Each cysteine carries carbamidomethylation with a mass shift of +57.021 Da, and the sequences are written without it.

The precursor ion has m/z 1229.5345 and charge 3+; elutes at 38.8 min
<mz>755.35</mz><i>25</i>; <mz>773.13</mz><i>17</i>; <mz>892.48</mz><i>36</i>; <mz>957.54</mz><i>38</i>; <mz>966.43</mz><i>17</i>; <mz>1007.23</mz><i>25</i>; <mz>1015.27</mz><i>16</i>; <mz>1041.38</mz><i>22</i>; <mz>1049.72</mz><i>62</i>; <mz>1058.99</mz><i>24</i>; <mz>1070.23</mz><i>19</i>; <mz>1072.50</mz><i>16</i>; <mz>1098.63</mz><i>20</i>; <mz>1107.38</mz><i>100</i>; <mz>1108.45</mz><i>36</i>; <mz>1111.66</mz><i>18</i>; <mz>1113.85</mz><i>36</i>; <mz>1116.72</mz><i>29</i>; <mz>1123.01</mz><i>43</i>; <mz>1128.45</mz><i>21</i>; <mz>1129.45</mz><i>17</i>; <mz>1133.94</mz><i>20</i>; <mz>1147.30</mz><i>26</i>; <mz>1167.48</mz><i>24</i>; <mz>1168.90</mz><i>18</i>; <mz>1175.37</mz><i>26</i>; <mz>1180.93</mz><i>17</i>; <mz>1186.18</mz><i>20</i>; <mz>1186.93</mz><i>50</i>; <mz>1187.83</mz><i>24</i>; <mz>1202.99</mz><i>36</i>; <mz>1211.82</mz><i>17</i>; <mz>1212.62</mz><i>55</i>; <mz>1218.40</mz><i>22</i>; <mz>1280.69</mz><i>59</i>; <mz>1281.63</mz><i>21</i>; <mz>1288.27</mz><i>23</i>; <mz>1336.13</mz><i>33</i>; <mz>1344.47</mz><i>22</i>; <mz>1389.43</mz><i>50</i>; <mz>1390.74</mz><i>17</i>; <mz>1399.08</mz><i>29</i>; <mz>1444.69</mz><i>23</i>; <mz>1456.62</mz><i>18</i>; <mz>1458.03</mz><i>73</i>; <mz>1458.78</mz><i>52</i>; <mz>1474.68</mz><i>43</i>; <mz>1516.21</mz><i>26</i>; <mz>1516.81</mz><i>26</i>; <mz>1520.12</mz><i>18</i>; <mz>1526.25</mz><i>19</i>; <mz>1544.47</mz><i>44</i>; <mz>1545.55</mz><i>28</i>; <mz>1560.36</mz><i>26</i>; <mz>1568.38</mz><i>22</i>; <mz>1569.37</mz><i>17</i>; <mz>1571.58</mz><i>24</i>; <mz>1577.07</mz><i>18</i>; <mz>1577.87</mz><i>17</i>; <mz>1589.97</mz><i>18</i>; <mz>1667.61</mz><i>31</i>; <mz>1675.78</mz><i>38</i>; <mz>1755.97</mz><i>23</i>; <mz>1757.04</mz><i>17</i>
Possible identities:
  E[Methyl]CCHGDLLECADDRADLAKYICDNQDTISSK	20%
  ECCHGD[Methyl]LLECADDRADLAKYICDNQDTISSK	15%
  anything else	65%
The fragments leave the site open.
Observed mass: 3685.582 Da
Peak identities (best match):
<mz>755.35</mz><i>25</i> (b6-H2O); <mz>773.13</mz><i>17</i> (b6); <mz>892.48</mz><i>36</i> (y8); <mz>957.54</mz><i>38</i> (b16-H2O^2+); <mz>966.43</mz><i>17</i> (unassigned); <mz>1007.23</mz><i>25</i> (unassigned); <mz>1015.27</mz><i>16</i> (unassigned); <mz>1041.38</mz><i>22</i> (unassigned); <mz>1049.72</mz><i>62</i> (y18^2+); <mz>1058.99</mz><i>24</i> (unassigned); <mz>1070.23</mz><i>19</i> (unassigned); <mz>1072.50</mz><i>16</i> (unassigned); <mz>1098.63</mz><i>20</i> (unassigned); <mz>1107.38</mz><i>100</i> (y19^2+); <mz>1108.45</mz><i>36</i> (unassigned); <mz>1111.66</mz><i>18</i> (unassigned); <mz>1113.85</mz><i>36</i> (unassigned); <mz>1116.72</mz><i>29</i> (unassigned); <mz>1123.01</mz><i>43</i> (unassigned); <mz>1128.45</mz><i>21</i> (b9); <mz>1129.45</mz><i>17</i> (b9 iso1); <mz>1133.94</mz><i>20</i> (unassigned); <mz>1147.30</mz><i>26</i> (unassigned); <mz>1167.48</mz><i>24</i> (y10); <mz>1168.90</mz><i>18</i> (unassigned); <mz>1175.37</mz><i>26</i> (unassigned); <mz>1180.93</mz><i>17</i> (unassigned); <mz>1186.18</mz><i>20</i> (unassigned); <mz>1186.93</mz><i>50</i> (unassigned); <mz>1187.83</mz><i>24</i> (unassigned); <mz>1202.99</mz><i>36</i> (unassigned); <mz>1211.82</mz><i>17</i> (unassigned); <mz>1212.62</mz><i>55</i> (unassigned); <mz>1218.40</mz><i>22</i> (unassigned); <mz>1280.69</mz><i>59</i> (y11); <mz>1281.63</mz><i>21</i> (y11 iso1); <mz>1288.27</mz><i>23</i> (unassigned); <mz>1336.13</mz><i>33</i> (unassigned); <mz>1344.47</mz><i>22</i> (unassigned); <mz>1389.43</mz><i>50</i> (unassigned); <mz>1390.74</mz><i>17</i> (unassigned); <mz>1399.08</mz><i>29</i> (unassigned); <mz>1444.69</mz><i>23</i> (unassigned); <mz>1456.62</mz><i>18</i> (b12-H2O); <mz>1458.03</mz><i>73</i> (y25^2+); <mz>1458.78</mz><i>52</i> (unassigned); <mz>1474.68</mz><i>43</i> (b12); <mz>1516.21</mz><i>26</i> (unassigned); <mz>1516.81</mz><i>26</i> (unassigned); <mz>1520.12</mz><i>18</i> (unassigned); <mz>1526.25</mz><i>19</i> (unassigned); <mz>1544.47</mz><i>44</i> (unassigned); <mz>1545.55</mz><i>28</i> (unassigned); <mz>1560.36</mz><i>26</i> (unassigned); <mz>1568.38</mz><i>22</i> (unassigned); <mz>1569.37</mz><i>17</i> (unassigned); <mz>1571.58</mz><i>24</i> (b13-H2O or y13); <mz>1577.07</mz><i>18</i> (b26^2+); <mz>1577.87</mz><i>17</i> (unassigned); <mz>1589.97</mz><i>18</i> (unassigned); <mz>1667.61</mz><i>31</i> (unassigned); <mz>1675.78</mz><i>38</i> (unassigned); <mz>1755.97</mz><i>23</i> (y15); <mz>1757.04</mz><i>17</i> (y15 iso1)

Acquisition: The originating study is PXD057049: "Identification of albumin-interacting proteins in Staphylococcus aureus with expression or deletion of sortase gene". The sample is from Staphylococcus aureus. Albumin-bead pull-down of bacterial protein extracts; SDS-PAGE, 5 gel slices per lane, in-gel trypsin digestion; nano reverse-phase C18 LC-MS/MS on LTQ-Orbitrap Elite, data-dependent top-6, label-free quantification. For digestion, trypsin was used. Which instrument and fragmentation? LTQ Orbitrap Elite and CID. Low-resolution MS/MS; allow 0.5 m/z on fragment masses.